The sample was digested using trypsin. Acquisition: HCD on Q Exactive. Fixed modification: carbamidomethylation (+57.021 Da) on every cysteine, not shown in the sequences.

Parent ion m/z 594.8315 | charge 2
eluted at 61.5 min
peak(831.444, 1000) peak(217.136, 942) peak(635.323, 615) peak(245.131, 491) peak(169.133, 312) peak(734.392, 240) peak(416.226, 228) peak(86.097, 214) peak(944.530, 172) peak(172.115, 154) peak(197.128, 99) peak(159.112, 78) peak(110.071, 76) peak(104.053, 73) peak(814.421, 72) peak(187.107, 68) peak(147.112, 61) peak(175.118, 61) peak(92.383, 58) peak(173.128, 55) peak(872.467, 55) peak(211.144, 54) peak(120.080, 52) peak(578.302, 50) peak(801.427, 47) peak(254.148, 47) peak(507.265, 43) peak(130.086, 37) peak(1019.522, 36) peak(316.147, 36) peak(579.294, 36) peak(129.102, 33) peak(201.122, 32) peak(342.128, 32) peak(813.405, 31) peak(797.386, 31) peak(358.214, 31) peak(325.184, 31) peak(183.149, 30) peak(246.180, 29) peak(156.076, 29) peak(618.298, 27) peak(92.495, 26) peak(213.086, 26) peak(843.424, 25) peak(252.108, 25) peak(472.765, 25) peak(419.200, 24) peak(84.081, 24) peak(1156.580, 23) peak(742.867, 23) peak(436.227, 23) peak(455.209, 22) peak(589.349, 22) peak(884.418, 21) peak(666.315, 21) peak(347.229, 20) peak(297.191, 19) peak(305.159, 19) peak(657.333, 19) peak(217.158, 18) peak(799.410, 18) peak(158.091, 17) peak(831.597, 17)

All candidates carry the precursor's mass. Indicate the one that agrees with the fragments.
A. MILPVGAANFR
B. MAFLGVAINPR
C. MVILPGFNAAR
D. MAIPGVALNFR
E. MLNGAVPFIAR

Choose A, MILPVGAANFR.

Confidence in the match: 0.99
Fragment assignments:
831.444 y8
217.136 a2
635.323 y6
245.131 b2
169.133 PV-CO internal
734.392 y7
416.226 y8 2+
86.097 immonium L/I
944.530 y9
197.128 PV internal
104.053 immonium M
814.421 y8-NH3
175.118 y1
211.144 LP internal
120.080 immonium F
578.302 y5
254.148 PVG internal
507.265 y4
358.214 b3
325.184 PVGA internal
183.149 LP-CO internal
618.298 y6-NH3
472.765 y9 2+
419.200 y3-NH3
436.227 y3
305.159 y2-NH3
158.091 y1-NH3